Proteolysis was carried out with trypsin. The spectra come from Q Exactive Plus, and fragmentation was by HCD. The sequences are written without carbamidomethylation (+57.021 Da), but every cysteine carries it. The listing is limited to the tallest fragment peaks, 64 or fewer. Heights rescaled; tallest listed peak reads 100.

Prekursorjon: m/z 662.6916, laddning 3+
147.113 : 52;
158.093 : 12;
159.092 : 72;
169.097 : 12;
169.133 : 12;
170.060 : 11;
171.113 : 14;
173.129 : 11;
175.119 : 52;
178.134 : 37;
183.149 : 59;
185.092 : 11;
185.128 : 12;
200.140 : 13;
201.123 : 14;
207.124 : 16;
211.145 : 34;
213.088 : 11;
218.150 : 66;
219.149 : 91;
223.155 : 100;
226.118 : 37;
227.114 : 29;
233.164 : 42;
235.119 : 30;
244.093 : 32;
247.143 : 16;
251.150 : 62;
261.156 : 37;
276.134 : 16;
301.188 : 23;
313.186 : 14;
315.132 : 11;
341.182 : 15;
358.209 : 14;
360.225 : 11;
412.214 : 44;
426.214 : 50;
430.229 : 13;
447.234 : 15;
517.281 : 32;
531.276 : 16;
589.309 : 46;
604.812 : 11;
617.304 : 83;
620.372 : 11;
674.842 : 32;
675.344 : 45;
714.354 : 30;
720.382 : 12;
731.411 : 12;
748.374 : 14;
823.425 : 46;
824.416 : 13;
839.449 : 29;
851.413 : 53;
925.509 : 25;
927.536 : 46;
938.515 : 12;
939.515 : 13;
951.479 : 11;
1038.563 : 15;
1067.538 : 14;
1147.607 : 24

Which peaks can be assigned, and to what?
147.11 -> y1+, 218.15 -> y2+, 360.23 -> y4+, 620.37 -> y6+, 925.51 -> y9+, 823.43 -> y15++, 617.30 -> b5+, 714.35 -> b6+, 851.41 -> b7+, 426.21 -> b7++, 531.28 -> b9++, 604.81 -> b10++, 200.14 -> y2-H2O+, 201.12 -> y2-NH3+, 227.11 -> b2-NH3+, 674.84 -> b12-H2O++, 675.34 -> b12-NH3++, 748.37 -> b13-H2O++, 589.31 -> a5+, 358.21 -> internal PLF

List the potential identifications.
SRPFEPHPLFASFIAAAK
Estimated confidence: very strong, 99%

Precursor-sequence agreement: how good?
From the calculated m/z, 662.6914, an error of +0.3 ppm follows.

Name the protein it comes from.
CTP synthase (pyrG, A0A9W6GRE6, Methylocystis echinoides), residues 519 to 536 (not unique: other genes encoding it, 1).